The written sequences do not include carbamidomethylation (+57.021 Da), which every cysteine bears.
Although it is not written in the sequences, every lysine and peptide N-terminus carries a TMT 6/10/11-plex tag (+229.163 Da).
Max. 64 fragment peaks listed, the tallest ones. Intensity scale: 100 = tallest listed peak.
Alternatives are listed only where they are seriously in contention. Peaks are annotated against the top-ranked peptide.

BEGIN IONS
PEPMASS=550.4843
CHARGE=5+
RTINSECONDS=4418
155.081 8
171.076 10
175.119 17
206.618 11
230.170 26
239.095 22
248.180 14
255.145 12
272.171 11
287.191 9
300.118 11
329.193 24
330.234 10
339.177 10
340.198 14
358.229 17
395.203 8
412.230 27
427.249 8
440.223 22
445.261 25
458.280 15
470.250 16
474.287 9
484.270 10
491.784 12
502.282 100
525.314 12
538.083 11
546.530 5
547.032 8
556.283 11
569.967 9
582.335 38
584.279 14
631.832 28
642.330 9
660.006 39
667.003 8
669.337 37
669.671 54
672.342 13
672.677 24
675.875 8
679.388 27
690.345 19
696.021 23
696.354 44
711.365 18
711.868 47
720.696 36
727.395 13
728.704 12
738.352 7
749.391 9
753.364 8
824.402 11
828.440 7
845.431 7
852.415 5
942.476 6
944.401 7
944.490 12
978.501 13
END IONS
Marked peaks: y1 at 175.119, intact tag at 230.170, y2-17 at 255.145, y2 at 272.171, b1 at 287.191, internal P[Oxidation]GE at 300.118, y3 at 329.193, a2 at 330.234, b2 at 358.229, b3-18 at 427.249, b3 at 445.261, a4 at 474.287, b4-18 at 484.270, b9(2+) at 491.784, b4 at 502.282, b20(3+) at 669.337, b20(3+) isotope at 669.671, b14(2+) at 711.868, b7 at 727.395, b17-17(2+) at 845.431
Candidate: GASGPAGVRGPNGDAGRP[Oxidation]GEP[Oxidation]GLMGPR
Estimated confidence: unlikely, 25%
Observed mass: 2747.385 Da

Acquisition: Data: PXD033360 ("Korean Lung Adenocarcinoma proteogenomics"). The sample analysed here came from Homo sapiens. Experimental condition: material: lung tissue; clinical group: never-smoker lung adenocarcinoma without EGFR or ALK alteration; extract: tryptic peptides, high-pH reversed-phase fraction, global proteome; fraction: 5. Cleaved with trypsin. Spectra from Q Exactive, fragmentation method HCD.